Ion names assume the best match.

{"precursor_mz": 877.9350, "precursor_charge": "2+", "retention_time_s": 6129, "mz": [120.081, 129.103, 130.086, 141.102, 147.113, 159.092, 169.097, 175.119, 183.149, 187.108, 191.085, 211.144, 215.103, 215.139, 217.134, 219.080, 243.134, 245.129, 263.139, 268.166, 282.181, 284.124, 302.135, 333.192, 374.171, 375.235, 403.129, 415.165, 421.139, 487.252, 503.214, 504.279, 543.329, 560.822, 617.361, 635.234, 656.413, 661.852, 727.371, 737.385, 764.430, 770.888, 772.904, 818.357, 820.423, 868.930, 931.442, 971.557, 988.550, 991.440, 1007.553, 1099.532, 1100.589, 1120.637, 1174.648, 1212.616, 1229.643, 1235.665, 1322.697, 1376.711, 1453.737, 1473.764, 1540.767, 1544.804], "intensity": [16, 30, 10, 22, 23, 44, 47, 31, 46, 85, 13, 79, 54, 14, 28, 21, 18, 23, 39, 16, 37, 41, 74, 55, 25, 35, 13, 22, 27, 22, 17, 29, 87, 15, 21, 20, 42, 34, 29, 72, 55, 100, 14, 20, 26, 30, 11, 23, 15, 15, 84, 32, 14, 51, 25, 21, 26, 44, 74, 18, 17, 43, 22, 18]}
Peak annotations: y1 at 175.119; y3 at 375.235; y4 at 504.279; y5 at 617.361; y6 at 764.430; y8 at 1007.553; y9 at 1120.637; y9++ at 560.822; y10 at 1235.665; y11 at 1322.697; y11++ at 661.852; y12 at 1453.737; y12++ at 727.371; y13 at 1540.767; y13++ at 770.888; y14++ at 820.423; b2 at 215.103; b3 at 302.135; b6 at 635.234; b9 at 991.440; y4-NH3 at 487.252; b3-H2O at 284.124; b4-H2O at 415.165; a2 at 187.108; parent-H2O++ at 868.930; SM-CO internal at 191.085; LE-CO internal at 215.139; SM internal at 219.080; LE internal at 243.134; SMSD internal at 421.139; F immonium at 120.081
Proposed sequence: DVSMSDLKDFLESIR (prob. 99%)
Modifications: none
Chemical formula: C75H123N19O27S
Monoisotopic mass: 1753.8557 Da
Bonds covered: 12 of 14
Neutral mass: 1753.855 Da
Likely co-fragmented peptide: LPAPFEESLDLPLWK/2 at m/z 877.97, with y1 at 147.113; b2 at 211.144; b3 at 282.181; y2 at 333.192; y4 at 543.329; y5 at 656.413; y8 at 971.557; b10 at 1099.532; b11 at 1212.616; y10 at 1229.643; y11 at 1376.711; y12 at 1473.764; y13 at 1544.804

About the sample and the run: Sample: Homo sapiens. Recorded for this sample: material: kidney tissue; method: LC-MS/MS, Q Exactive HF. Peptides were generated by digestion with trypsin. Ions fragmented via HCD.